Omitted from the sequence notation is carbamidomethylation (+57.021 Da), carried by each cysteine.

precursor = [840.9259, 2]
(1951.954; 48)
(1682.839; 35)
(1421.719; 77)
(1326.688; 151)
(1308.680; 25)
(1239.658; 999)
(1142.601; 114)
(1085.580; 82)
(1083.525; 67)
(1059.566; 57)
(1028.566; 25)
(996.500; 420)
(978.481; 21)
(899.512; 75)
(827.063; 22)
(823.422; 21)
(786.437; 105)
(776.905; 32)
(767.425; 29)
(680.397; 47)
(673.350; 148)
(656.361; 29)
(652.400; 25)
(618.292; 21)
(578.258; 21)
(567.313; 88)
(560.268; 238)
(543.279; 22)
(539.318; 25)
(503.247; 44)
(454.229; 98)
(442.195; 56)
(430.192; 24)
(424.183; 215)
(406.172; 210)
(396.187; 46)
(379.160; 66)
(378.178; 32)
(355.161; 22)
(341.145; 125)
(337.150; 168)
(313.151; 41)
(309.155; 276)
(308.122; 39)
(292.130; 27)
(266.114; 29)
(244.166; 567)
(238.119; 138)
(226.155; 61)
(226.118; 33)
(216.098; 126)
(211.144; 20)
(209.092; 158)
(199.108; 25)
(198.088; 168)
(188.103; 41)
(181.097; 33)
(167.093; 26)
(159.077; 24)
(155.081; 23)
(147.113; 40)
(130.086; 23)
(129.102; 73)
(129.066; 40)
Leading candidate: EPGASPGGELLLGGSDPK
Posterior probability: 99%
Modified residues: none
Elemental formula: C72H117N19O27
Cleavages seen: 12 of 17
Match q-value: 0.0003
Protein: Peptidase A1 domain-containing protein (NEMVEDRAFT_v1g81470, A7RH56)
Protein positions: 197-214
Protein's organism: Nematostella vectensis
Precursor neutral mass: 1679.837 Da
Marked peaks:
(1951.954; 48) ?
(1682.839; 35) ?
(1421.719; 77) ?
(1326.688; 151) y14
(1308.680; 25) y14-H2O
(1239.658; 999) y13
(1142.601; 114) y12
(1085.580; 82) y11
(1083.525; 67) ?
(1059.566; 57) ?
(1028.566; 25) y10
(996.500; 420) ?
(978.481; 21) ?
(899.512; 75) y9
(827.063; 22) ?
(823.422; 21) ?
(786.437; 105) y8
(776.905; 32) ?
(767.425; 29) ?
(680.397; 47) ?
(673.350; 148) y7
(656.361; 29) ?
(652.400; 25) ?
(618.292; 21) ?
(578.258; 21) b7-H2O
(567.313; 88) int PGGELL
(560.268; 238) y6
(543.279; 22) ?
(539.318; 25) ?
(503.247; 44) y5
(454.229; 98) int PGGEL
(442.195; 56) b5
(430.192; 24) ?
(424.183; 215) b5-H2O
(406.172; 210) ?
(396.187; 46) ?
(379.160; 66) ?
(378.178; 32) ?
(355.161; 22) b4
(341.145; 125) int PGGE
(337.150; 168) b4-H2O
(313.151; 41) int PGAS
(309.155; 276) ?
(308.122; 39) ?
(292.130; 27) ?
(266.114; 29) b3-H2O
(244.166; 567) y2
(238.119; 138) ?
(226.155; 61) y2-H2O
(226.118; 33) int PGA
(216.098; 126) int GAS
(211.144; 20) ?
(209.092; 158) b2-H2O
(199.108; 25) a2
(198.088; 168) int GAS-H2O
(188.103; 41) ?
(181.097; 33) ?
(167.093; 26) ?
(159.077; 24) int AS
(155.081; 23) int PG
(147.113; 40) y1
(130.086; 23) y1-NH3
(129.102; 73) y1-H2O
(129.066; 40) int GA

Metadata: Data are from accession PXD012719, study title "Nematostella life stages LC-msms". The biological source of the sample is Nematostella vectensis. Peptides were generated by digestion with trypsin. Analysis was carried out on Q Exactive. Charge deconvolution was applied to those fragments whose charge was readable.